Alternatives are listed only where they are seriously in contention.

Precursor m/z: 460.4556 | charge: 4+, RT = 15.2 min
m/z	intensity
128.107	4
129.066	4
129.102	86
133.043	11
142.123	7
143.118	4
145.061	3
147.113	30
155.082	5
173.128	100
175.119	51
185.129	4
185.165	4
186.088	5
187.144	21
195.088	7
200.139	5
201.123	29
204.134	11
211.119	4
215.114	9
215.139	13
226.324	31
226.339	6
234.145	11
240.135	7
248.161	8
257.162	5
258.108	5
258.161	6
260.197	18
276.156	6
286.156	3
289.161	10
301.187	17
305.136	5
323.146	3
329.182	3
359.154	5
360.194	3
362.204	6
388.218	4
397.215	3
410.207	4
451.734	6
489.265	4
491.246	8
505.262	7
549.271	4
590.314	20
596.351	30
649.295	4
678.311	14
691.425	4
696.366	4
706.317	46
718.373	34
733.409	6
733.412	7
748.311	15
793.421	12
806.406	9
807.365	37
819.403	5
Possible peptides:
1. KVAC[Carbamidomethyl]TC[Carbamidomethyl]DQKPC[Carbamidomethyl]SC[Carbamidomethyl]PK 60%
2. something unlisted 40%
Annotated peaks: y1-H2O = 129.10, imm(C(cam)) = 133.04, y1 = 147.11, y6 = 748.31

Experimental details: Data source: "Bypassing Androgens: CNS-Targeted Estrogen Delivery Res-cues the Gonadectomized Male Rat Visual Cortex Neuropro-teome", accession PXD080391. The sample material stems from Rattus norvegicus. Sample conditions: strain: Brown Norway; material: visual cortex. Protein digestion was performed with trypsin. The experiment used Orbitrap Exploris 480 as its mass spectrometer.